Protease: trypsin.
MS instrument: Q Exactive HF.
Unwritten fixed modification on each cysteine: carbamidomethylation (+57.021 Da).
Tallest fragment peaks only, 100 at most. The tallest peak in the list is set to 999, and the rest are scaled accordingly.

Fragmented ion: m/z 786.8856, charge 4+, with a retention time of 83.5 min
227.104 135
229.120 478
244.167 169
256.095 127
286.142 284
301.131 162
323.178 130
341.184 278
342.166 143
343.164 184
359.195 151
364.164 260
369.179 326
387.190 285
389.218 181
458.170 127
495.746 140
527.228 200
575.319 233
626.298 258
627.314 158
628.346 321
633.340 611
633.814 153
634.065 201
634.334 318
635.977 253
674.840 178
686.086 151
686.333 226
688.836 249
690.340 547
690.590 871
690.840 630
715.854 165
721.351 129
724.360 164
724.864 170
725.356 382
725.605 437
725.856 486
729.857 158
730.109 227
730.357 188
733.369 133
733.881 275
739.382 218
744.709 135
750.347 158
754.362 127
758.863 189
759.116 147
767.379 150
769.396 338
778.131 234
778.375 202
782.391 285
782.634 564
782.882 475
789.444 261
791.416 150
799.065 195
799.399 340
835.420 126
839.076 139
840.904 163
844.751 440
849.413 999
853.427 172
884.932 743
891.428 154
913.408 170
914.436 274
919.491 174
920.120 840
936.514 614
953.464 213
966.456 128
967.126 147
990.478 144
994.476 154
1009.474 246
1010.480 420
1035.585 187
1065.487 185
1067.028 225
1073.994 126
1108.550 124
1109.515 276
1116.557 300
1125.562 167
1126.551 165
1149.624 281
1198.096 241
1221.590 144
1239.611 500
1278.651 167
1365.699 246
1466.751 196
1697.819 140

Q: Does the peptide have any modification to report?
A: No modifications to list.

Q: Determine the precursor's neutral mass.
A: First m/z − 1.00728, then × 4: 3143.513 Da.

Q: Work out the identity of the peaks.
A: 227.10 = PE internal; 229.12 = b2; 286.14 = b3; 301.13 = HY internal; 343.16 = ENV internal; 359.20 = a4; 364.16 = PEH internal; 369.18 = b4-18; 387.19 = b4; 389.22 = y4; 527.23 = PEHY internal; 575.32 = y10^2+; 626.30 = PEHYV internal; 633.34 = y6; 635.98 = y17^3+; 674.84 = y12-17^2+; 688.84 = b12^2+; 724.36 = b13^2+; 724.86 = b13^2+ isotope; 729.86 = y26^4+; 730.11 = y26^4+ isotope; 730.36 = y26^4+ 2nd isotope; 733.88 = y13^2+; 739.38 = PEHYVI internal; 744.71 = y20^3+; 750.35 = b7; 769.40 = y14^2+; 782.63 = prec-17^4+; 782.88 = prec-17^4+ isotope; 789.44 = y7; 799.07 = y21^3+; 799.40 = y21^3+ isotope; 840.90 = y15-17^2+; 844.75 = y22^3+; 849.41 = y15^2+; 884.93 = y16^2+; 913.41 = b8; 919.49 = y8-17; 920.12 = y24^3+; 936.51 = y8; 953.46 = y17^2+; 994.48 = b9-18; 1010.48 = y18^2+; 1035.59 = y9; 1067.03 = y19^2+; 1116.56 = y20^2+; 1125.56 = b10; 1149.62 = y10; 1198.10 = y21^2+; 1221.59 = b11-18; 1239.61 = b11; 1365.70 = y12; 1466.75 = y13; 1697.82 = y15

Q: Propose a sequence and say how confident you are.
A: LDGTPEHYVINHACATSENVFRPFGQGK 99%